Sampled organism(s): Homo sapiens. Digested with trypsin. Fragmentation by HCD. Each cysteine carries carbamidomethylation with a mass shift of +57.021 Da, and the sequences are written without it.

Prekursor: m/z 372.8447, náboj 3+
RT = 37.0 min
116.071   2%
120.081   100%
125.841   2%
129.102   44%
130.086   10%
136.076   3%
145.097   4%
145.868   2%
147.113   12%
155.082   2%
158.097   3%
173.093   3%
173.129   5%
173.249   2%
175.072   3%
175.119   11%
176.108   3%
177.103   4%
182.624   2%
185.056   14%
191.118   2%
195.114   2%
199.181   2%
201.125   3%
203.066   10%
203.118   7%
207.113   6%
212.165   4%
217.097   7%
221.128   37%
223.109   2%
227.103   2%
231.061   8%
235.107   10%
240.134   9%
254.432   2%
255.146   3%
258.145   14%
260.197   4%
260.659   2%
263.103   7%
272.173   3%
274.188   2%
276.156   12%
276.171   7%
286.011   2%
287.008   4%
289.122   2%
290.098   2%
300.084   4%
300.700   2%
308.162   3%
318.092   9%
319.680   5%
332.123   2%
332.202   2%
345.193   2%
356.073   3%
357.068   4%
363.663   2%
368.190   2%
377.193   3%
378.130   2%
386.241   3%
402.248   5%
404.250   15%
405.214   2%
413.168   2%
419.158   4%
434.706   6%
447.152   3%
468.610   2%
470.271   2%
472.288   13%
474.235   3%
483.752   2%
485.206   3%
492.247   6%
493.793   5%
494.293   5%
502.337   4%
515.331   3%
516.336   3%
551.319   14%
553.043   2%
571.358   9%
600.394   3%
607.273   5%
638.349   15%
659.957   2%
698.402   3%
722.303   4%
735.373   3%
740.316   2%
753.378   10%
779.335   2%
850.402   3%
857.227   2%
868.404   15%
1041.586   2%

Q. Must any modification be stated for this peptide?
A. Negative.

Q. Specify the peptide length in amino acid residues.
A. 9 residues long.

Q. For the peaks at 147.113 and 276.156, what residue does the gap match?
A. It works out to 129.043, which fits glutamate (E) (residue mass 129.043).

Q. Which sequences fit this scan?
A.
1. TFDDSFKEK, 99%

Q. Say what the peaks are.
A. 120.081 is F immonium, 129.102 is y1-H2O, 130.086 is y1-NH3, 147.113 is y1, 175.072 is internal DS-CO, 185.056 is internal DS-H2O, 203.066 is internal DS, 207.113 is internal SF-CO, 217.097 is internal SF-H2O, 221.128 is a2, 231.061 is internal DD, 235.107 is internal SF, 258.145 is y2-H2O, 263.103 is internal FD, 276.156 is y2, 276.171 is internal FK, 300.084 is internal DDS-H2O, 318.092 is internal DDS, 319.680 is y5^2+, 368.190 is y6-H2O^2+, 377.193 is y6^2+, 378.130 is internal FDD, 386.241 is y3-H2O, 404.250 is y3, 405.214 is internal FKE, 434.706 is y7^2+, 492.247 is internal SFKE, 551.319 is y4, 638.349 is y5, 735.373 is y6-H2O, 753.378 is y6, 850.402 is y7-H2O, 868.404 is y7

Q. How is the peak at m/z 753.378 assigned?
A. m/z: 753.378 | Ion: y6 | Description: the last 6 residues (DSFKEK), charge 1+

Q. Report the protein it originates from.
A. Nesprin-2 (SYNE2, Q8WXH0), residues 3110 to 3118.

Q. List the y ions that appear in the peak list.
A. y1, y2, y3, y4, y5, y6 and y7.

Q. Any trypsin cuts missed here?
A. 1; cleavage was missed after K7.